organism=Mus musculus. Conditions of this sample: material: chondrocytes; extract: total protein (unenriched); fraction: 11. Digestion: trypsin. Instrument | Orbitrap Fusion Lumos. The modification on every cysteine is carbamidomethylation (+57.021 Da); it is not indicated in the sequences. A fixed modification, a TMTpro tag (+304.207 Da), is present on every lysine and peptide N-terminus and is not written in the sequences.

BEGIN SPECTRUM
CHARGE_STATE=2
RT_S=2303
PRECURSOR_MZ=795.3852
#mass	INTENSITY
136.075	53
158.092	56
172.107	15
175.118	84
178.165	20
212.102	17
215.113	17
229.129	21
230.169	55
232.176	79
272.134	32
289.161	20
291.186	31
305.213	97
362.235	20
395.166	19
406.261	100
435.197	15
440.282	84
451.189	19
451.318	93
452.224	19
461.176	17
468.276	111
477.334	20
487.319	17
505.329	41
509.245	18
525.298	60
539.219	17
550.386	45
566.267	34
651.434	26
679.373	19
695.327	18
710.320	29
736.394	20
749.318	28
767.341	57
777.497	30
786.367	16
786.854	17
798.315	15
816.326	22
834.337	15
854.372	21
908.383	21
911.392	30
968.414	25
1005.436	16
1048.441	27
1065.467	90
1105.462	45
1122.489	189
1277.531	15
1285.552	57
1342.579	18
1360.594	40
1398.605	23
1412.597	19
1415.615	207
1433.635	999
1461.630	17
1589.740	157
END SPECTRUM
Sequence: YGPGGSGGSGGYGGR (confident, 99%)
Chemical formula: C61[13C]7H101N19[15N]2O23; Calculated monoisotopic mass: 1588.7555 Da; Bond coverage: 12 of 14; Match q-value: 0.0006; Protein match: Heterogeneous nuclear ribonucleoproteins A2/B1 (Hnrnpa2b1, O88569); Location: 336-350; Organism: Mus musculus
Ions assigned: y1 = 175.118, y3 = 289.161, y4 = 452.224, y5 = 509.245, y6 = 566.267, y8 = 710.320, y9 = 767.341, y10 = 854.372, y11 = 911.392, y12 = 968.414, y13 = 1065.467, y14 = 1122.489, b1 = 468.276, b2 = 525.298, b4 = 679.373, b5 = 736.394, y1-NH3 = 158.092, y2-NH3 = 215.113, y3-NH3 = 272.134, y4-NH3 = 435.197, y13-NH3 = 1048.441, y14-NH3 = 1105.462, a1 = 440.282, internal GPG = 212.102, immonium Y = 136.075, tag ion = 305.213